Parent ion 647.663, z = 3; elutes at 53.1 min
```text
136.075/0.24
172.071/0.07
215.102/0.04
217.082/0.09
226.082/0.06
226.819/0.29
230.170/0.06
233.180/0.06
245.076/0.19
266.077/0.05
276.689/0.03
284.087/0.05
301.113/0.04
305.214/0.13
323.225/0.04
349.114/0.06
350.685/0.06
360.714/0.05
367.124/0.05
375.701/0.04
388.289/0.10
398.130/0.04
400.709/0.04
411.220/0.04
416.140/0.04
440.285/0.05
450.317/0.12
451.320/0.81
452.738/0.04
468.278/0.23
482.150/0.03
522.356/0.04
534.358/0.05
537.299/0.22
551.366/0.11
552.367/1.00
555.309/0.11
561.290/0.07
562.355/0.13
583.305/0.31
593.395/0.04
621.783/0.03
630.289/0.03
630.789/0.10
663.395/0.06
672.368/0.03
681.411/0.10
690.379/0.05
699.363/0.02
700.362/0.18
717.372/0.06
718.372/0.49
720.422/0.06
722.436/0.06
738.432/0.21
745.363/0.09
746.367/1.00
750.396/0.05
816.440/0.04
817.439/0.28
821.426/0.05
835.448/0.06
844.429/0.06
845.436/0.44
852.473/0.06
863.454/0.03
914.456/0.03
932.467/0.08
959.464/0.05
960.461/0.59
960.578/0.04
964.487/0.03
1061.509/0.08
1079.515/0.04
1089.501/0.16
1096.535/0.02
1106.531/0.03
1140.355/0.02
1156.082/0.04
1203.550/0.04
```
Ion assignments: nothing assigned
Putative peptide: no reliable match
Neutral mass: 1939.967 Da

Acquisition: Protease for the digest: trypsin. Measurements were performed with Orbitrap Fusion Lumos as the instrument.